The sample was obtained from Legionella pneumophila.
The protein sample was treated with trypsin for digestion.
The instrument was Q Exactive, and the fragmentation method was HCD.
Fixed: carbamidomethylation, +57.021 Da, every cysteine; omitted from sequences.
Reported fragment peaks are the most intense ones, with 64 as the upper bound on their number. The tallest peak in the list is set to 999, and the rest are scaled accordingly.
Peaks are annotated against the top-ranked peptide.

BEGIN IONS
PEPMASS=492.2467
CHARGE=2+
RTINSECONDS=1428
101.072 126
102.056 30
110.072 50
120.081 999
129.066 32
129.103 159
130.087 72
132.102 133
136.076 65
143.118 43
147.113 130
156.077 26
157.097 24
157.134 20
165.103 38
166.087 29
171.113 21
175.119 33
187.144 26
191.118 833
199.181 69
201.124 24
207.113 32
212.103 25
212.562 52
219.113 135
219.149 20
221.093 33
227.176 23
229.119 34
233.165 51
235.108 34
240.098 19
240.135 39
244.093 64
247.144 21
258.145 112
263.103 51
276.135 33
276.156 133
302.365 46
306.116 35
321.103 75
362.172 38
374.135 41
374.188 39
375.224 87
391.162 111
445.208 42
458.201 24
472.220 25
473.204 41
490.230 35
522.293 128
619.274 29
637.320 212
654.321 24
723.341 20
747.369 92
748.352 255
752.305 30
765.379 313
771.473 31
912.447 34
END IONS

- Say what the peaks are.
  147.113 [y1 +K], 276.156 [y2 +E], 375.224 [y3 +V], 522.293 [y4 +F], 637.320 [y5 +D], 765.379 [y6 +Q], 912.447 [y7 +F], 219.113 [b2 +AF], 129.103 [y1-H2O], 130.087 [y1-NH3], 258.145 [y2-H2O], 747.369 [y6-H2O], 748.352 [y6-NH3], 374.188 [y6-H2O^2], 191.118 [a2], 201.124 [int. VE-CO], 219.149 [int. FV-CO], 229.119 [int. VE], 235.108 [int. DF-CO], 244.093 [int. QD], 247.144 [int. FV], 263.103 [int. DF], 276.135 [int. FQ], 362.172 [int. DFV], 391.162 [int. FQD], 490.230 [int. QDFV], 101.072 [Imm-Q], 102.056 [Imm-E], 120.081 [Imm-F]

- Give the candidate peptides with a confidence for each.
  {"AFQDFVEK": "firm, 99%"}

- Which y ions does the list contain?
  y1, y2, y3, y4, y5, y6 and y7.

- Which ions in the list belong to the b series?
  b2.

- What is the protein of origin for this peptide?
  Alpha/beta fold hydrolase (JBJ86_10835, A0AAN5T166), residues 218 to 225 (not unique: other genes encoding it, 4).

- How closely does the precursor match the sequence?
  theoretical_mz=492.2453; error=+2.9 ppm.